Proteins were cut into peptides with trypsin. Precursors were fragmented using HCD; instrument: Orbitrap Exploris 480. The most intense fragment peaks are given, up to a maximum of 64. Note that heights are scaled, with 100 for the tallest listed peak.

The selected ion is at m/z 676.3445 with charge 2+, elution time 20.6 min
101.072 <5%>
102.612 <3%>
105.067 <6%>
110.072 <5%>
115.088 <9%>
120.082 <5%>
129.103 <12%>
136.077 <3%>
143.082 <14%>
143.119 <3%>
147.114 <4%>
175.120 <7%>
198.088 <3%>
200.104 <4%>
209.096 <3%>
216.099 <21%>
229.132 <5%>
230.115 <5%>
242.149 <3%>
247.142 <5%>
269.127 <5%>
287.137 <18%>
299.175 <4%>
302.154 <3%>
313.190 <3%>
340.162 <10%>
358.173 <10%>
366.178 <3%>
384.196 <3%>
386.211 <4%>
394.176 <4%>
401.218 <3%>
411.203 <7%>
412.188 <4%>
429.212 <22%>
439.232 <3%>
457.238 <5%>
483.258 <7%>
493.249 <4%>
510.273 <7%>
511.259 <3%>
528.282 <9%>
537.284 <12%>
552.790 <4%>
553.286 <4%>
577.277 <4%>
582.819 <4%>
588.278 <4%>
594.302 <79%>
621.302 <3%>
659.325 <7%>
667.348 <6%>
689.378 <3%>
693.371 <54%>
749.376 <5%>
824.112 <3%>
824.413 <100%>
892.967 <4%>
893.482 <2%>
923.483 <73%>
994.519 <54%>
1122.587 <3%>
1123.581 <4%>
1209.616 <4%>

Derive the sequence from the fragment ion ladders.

Since the precursor at m/z 676.3445 has charge 2+, its neutral mass is 1350.674 Da.

With water plus a proton (19.018) as the starting point, the y ladder from the C-terminus reads:
y1 175.120: +156.102 = R
y(n) 537.284: +362.164 = residues left unassigned
y(n) 594.302: +57.018 = G
y(n) 693.371: +99.069 = V
y(n) 824.413: +131.042 = M
y(n) 923.483: +99.070 = V
y(n) 994.519: +71.036 = A
y(n) 1122.587: +128.068 = Q
y(n) 1209.616: +87.029 = S
Step from the last y ion to MH+: 142.07 = maybe A + A

For the b series, read from the N-terminus and start from a proton (1.007):
b2 143.082: +142.075 = maybe A + A
b3 230.115: +87.033 = S
b4 358.173: +128.058 = Q
b5 429.212: +71.039 = A
b6 528.282: +99.070 = V
b7 659.325: +131.043 = M

That gives (142.075 Da)SQAVMVG(362.164 Da)R; these steps do not settle the rest.

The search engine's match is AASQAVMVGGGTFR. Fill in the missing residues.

AA accounts for the 142.075 gap (calc. 142.074).
GGTF accounts for the 362.164 gap (calc. 362.159).
Its calculated mass is 1350.671 Da, and the precursor gives 1350.674.

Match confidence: 0.99
Annotated peaks:
y1 +R: 175.12
y5: 537.28
y6 +G: 594.30
y7 +V: 693.37
y8 +M: 824.41
y9 +V: 923.48
y10 +A: 994.52
y11 +Q: 1122.59
y12 +S: 1209.62
b2 +AA: 143.08
b3 +S: 230.12
b4 +Q: 358.17
b5 +A: 429.21
b6 +V: 528.28
b7 +M: 659.33
y6-NH3: 577.28
y11-H2O²⁺: 552.79
y11-NH3²⁺: 553.29
b4-H2O: 340.16
b5-H2O: 411.20
b5-NH3: 412.19
b6-H2O: 510.27
b6-NH3: 511.26
a2: 115.09
a5: 401.22
precursor-H2O²⁺: 667.35
internal-SQ-H2O: 198.09
internal-QA: 200.10
internal-SQ: 216.10
internal-ASQ-H2O: 269.13
internal-ASQ: 287.14
internal-QAV: 299.18
internal-AVM: 302.15
imm. Q: 101.07
imm. F: 120.08
y11+i: 1123.58